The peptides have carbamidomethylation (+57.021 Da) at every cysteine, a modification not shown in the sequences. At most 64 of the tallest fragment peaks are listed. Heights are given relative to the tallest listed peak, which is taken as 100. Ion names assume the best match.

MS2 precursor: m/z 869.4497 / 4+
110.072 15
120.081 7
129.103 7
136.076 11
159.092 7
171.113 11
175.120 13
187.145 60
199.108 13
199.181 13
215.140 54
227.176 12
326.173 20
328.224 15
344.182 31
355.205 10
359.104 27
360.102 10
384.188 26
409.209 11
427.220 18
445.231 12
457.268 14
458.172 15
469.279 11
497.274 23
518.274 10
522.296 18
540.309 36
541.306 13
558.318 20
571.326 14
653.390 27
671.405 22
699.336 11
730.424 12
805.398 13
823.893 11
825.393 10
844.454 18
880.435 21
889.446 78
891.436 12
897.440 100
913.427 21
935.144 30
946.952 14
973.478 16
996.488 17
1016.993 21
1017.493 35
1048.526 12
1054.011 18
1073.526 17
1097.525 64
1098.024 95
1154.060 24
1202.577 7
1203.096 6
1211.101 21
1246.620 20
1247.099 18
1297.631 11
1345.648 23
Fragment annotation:
355.205 y3+ +HAK
518.274 y4+ +Y
730.424 y6+ +VL
805.398 y13++
889.446 y15++ +PA
946.952 y16++ +D
996.488 y17++ +V
1054.011 y18++ +D
1097.525 y19++ +S
1154.060 y20++ +I
1247.099 y22++ +AN[Deamidated]
1297.631 y23++ +T
215.140 b2+ +TL
344.182 b3+ +E
445.231 b4+ +T
558.318 b5+ +L
671.405 b6+ +L
129.103 y1-H2O+
880.435 y15-H2O++
1202.577 y21-H2O++
326.173 b3-H2O+
427.220 b4-H2O+
540.309 b5-H2O+
653.390 b6-H2O+
187.145 a2+
171.113 int PT-CO
199.108 int PT
199.181 int LL-CO
227.176 int LL
328.224 int TLL
457.268 int LETL
110.072 immonium H
136.076 immonium Y
1098.024 y19++ iso1
Putative peptide: TLETLLLPTAN[Deamidated]ISDVDPAHAQHYQDVLYHAK [85%] or TLETLLLPTANISDVDPAHAQHYQDVLYHAK at M+1 [15%]
The 1 Da shift has two readings: isotope or deamidation.
Elemental formula: C156H240N40O50
Calculated monoisotopic mass: 3473.7467 Da
Share of listed intensity explained: 59%
Protein's organism: Homo sapiens
Residues the ladder does not order: T1-L2, L7-P8, A10-N11, P17-A18, H19-D25, V26-L27, H29-K31

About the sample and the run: Sample: Homo sapiens. The digesting enzyme was trypsin. The experiment used HCD for fragmentation.